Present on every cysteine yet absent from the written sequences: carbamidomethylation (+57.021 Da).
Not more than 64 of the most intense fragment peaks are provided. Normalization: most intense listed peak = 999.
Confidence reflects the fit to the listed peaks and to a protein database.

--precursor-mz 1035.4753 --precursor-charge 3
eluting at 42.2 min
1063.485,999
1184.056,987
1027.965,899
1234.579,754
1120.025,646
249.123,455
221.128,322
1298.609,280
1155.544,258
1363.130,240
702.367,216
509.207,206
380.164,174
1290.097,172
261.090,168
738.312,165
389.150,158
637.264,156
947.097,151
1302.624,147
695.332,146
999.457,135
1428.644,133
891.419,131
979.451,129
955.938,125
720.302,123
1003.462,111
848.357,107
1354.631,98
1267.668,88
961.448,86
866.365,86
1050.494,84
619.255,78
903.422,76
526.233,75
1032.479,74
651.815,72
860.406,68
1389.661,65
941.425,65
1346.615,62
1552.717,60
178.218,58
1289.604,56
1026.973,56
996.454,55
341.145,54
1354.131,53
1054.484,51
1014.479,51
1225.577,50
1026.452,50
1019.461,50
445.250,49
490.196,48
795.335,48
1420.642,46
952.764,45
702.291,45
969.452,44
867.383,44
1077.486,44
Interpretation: TFMEQTGALAGSEGTAYSPKMEDWAGVNR (confident)
Modified residues: none
Precursor error: +0.8 ppm
Explained intensity: 89%
Bond coverage: 17 of 28
Measured neutral mass: 3103.404 Da
Stretches of unproven order: T1-F2, G14-Y17, P19-K20, M21-D23, W24-A25, G26-R29
Peaks accounted for: 221.128 = a2 | 249.123 = b2 | 261.090 = int. ME | 380.164 = b3 | 389.150 = int. MEQ | 445.250 = y4 | 490.196 = int. MEQT | 509.207 = b4 | 619.255 = b5-H2O | 637.264 = b5 | 651.815 = y11(2+) | 695.332 = y12(2+) | 702.367 = y6 | 720.302 = b6-H2O | 738.312 = b6 | 795.335 = b7 | 848.357 = b8-H2O | 866.365 = b8 | 891.419 = y16(2+) | 952.764 = y27(3+) | 955.938 = y17(2+) | 961.448 = b9-H2O | 979.451 = b9 | 999.457 = y18(2+) | 1014.479 = b20(2+) | 1019.461 = y19-NH3(2+) | 1027.965 = y19(2+) | 1032.479 = b10-H2O | 1050.494 = b10 | 1054.484 = y20-H2O(2+) | 1063.485 = y20(2+) | 1077.486 = y9 | 1120.025 = y21(2+) | 1155.544 = y22(2+) | 1184.056 = y23(2+) | 1225.577 = y24-H2O(2+) | 1234.579 = y24(2+) | 1289.604 = y25-H2O(2+) | 1290.097 = y25-NH3(2+) | 1298.609 = y25(2+) | 1302.624 = y11 | 1354.131 = y26-H2O(2+) | 1354.631 = y26-H2O(2+) 13C | 1363.130 = y26(2+) | 1389.661 = y12 | 1428.644 = y27(2+) | 1552.717 = precursor(2+)

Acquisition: Conditions of this sample: run type: standard. Fragmentation type: HCD. Source: synthetic peptides.